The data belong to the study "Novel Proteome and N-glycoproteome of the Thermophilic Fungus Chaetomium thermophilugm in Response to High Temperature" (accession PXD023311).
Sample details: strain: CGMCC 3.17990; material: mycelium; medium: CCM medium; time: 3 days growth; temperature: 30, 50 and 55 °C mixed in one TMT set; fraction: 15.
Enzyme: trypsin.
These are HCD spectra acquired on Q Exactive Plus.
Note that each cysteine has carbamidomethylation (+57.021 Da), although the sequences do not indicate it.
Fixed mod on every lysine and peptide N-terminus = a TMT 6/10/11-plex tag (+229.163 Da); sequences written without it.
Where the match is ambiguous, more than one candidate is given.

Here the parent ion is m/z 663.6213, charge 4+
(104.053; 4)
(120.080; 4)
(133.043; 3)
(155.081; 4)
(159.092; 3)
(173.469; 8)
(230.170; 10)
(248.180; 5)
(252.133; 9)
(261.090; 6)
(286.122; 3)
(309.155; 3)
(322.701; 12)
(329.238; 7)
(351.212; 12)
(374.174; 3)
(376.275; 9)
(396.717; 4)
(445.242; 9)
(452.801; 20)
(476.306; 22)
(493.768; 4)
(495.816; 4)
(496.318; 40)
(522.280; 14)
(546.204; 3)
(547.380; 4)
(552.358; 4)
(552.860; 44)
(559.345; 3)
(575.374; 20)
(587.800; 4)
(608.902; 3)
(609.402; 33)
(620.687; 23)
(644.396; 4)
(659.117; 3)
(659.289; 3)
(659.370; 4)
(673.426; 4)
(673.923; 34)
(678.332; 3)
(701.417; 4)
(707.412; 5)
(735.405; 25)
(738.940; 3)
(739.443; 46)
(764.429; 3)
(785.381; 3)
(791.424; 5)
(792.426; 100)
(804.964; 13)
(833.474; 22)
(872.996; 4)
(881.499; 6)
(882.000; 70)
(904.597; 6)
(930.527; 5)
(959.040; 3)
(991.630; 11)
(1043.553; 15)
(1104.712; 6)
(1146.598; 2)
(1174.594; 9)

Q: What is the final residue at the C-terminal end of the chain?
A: Lysine [K].

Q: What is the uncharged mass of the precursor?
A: From (m/z − 1.00728) × 4 we get 2650.456 Da.

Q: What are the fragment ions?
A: 376.275 -> y1+; 904.597 -> y4+; 452.801 -> y4++; 991.630 -> y5+; 496.318 -> y5++; 1104.712 -> y6+; 552.860 -> y6++; 609.402 -> y7++; 673.923 -> y8++; 739.443 -> y9++; 804.964 -> y10++; 833.474 -> y11++; 882.000 -> y12++; 930.527 -> y13++; 620.687 -> y13+++; 959.040 -> y14++; 329.238 -> b1+; 476.306 -> b2+; 575.374 -> b3+; 735.405 -> b4+; 792.426 -> b5+; 1043.553 -> b8+; 1174.594 -> b9+; 872.996 -> y12-H2O++; 547.380 -> a3+; 707.412 -> a4+; 764.429 -> a5+; 1146.598 -> a9+; 659.117 -> precursor-H2O++++; 659.370 -> precursor-NH3++++; 155.081 -> int GP; 252.133 -> int GPP; 261.090 -> int ME; 286.122 -> int PGM; 309.155 -> int GPPG; 374.174 -> int MEL; 546.204 -> int PGMME; 659.289 -> int PGMMEL; 104.053 -> Imm-M; 120.080 -> Imm-F; 133.043 -> Imm-C(cam); 230.170 -> cleaved tag

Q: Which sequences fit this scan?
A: VFVCGPPGMMELISGNKK
ID confidence: 99%
Competing matches: none

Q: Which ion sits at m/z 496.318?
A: The peak at m/z 496.318 is y5++: the last 5 residues (SGNKK), charge 2+.

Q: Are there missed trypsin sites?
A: The number of missed sites is 1: after K17.